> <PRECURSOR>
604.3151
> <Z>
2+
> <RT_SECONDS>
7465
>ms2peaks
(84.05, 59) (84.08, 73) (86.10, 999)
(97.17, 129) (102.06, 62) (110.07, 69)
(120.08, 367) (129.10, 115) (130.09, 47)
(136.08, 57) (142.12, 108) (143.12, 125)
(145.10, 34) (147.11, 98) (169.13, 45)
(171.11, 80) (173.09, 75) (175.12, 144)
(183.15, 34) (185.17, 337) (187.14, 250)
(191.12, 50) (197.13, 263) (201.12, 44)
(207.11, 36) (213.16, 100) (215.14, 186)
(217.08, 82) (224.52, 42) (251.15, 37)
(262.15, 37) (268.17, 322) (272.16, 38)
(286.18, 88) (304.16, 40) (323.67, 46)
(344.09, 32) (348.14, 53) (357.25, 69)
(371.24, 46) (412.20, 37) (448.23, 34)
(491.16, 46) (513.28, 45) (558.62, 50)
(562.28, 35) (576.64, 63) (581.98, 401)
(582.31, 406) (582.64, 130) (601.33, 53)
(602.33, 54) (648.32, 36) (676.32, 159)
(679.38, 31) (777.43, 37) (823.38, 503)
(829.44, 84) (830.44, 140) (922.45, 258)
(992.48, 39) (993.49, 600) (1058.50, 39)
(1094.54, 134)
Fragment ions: 175.12 y1+, 262.15 y2+, 448.23 y3+, 562.28 y4+, 676.32 y5+, 823.38 y6+, 412.20 y6++, 922.45 y7+, 993.49 y8+, 1094.54 y9+, 215.14 b2+, 286.18 b3+, 197.13 b2-H2O+, 268.17 b3-H2O+, 187.14 a2+, 143.12 internal-AV-CO, 145.10 internal-TA-CO, 171.11 internal-AV, 173.09 internal-TA, 272.16 internal-TAV, 86.10 L/I immonium, 120.08 F immonium
Matches:
- ITAVFNNWSR (high, 99%)
PTMs: none
Formula: C55H82N16O15
Calculated mass: 1206.6146 Da
Precursor error: +0.9 ppm
Cleavages seen: 9 of 9
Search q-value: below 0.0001
From protein: Intermembrane lipid transfer protein Vps13 (Vps13, A1Z713)
Residues: 1834-1843
Taxon: Drosophila melanogaster
Residues whose order the peaks leave open: none

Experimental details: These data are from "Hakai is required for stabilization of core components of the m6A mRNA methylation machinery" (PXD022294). Derived from Drosophila melanogaster. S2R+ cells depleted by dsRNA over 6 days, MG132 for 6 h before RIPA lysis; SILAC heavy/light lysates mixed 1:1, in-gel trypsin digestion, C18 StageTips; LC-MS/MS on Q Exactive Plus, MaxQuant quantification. Sample details: strain: S2R+; material: cells; genotype: control knockdown (lacZ dsRNA). Cleavage enzyme: trypsin. The instrument in this experiment was Q Exactive Plus; ions were fragmented by HCD.